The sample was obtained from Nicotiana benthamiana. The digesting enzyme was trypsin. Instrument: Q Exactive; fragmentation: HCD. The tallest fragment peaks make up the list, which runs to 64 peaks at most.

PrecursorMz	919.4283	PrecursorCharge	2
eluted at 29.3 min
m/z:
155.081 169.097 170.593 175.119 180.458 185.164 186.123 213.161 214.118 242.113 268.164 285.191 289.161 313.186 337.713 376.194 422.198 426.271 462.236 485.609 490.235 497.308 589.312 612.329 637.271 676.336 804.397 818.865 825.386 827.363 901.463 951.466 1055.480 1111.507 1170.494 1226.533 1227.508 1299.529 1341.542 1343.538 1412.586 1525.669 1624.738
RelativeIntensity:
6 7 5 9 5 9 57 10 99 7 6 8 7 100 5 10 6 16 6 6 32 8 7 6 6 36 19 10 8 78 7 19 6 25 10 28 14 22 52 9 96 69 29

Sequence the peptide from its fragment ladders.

The precursor has m/z 919.4283 and charge 2+, which gives a neutral mass of 1836.842 Da.

y-ion ladder, read starting at the C-terminus, from H2O plus a proton (19.018):
y1 175.119: +156.101 = R
y? 289.161: +114.042 = maybe N, or G + G
y? 376.194: +87.033 = S
y? 490.235: +114.041 = N
y? 676.336: +186.101 = possibly S + V
y? 804.397: +128.061 = Q
y? 951.466: +147.069 = F
y? 1226.533: +275.067 = possibly C(+57.02) + D
y? 1341.542: +115.009 = D
y? 1412.586: +71.044 = A
y? 1525.669: +113.083 = L/I
y? 1624.738: +99.069 = V
Delta (MH+ - last y): 213.11 = possibly G + R, or N + V

b ladder from the N-terminus, baseline proton = 1.007:
b2 214.118: +213.111 = possibly G + R, or N + V
b3 313.186: +99.068 = V
b4 426.271: +113.085 = L/I
b5 497.308: +71.037 = A
b6 612.329: +115.021 = D

The steps fix [gap 213.111]VLAD[gap 275.067]FQ[gap 186.101]NS[gap 114.042]R, where a mass stands for residues that they leave open. L stands for leucine or isoleucine, which have the same mass.

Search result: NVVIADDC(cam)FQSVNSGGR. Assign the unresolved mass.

The gap of 213.111 is NV, calculated 213.111.
The gap of 275.067 is DC(cam), calculated 275.058.
The gap of 186.101 is SV, calculated 186.100.
The gap of 114.042 is GG, calculated 114.043.
Calculated mass 1836.842 Da; observed 1836.842 Da.

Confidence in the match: 0.99
Fragment matches:
b3: 313.186
b2: 214.118
y13: 1412.586
y14: 1525.669
a2: 186.123
y12: 1341.542
y7: 676.336
y5: 490.235
y15: 1624.738
y11: 1226.533
y9: 951.466
y8: 804.397
b4: 426.271
y4: 376.194
internal-VI: 213.161
internal-VI-CO: 185.164
y1: 175.119
a3: 285.191
b5: 497.308
y3: 289.161
internal-FQSV: 462.236
b6: 612.329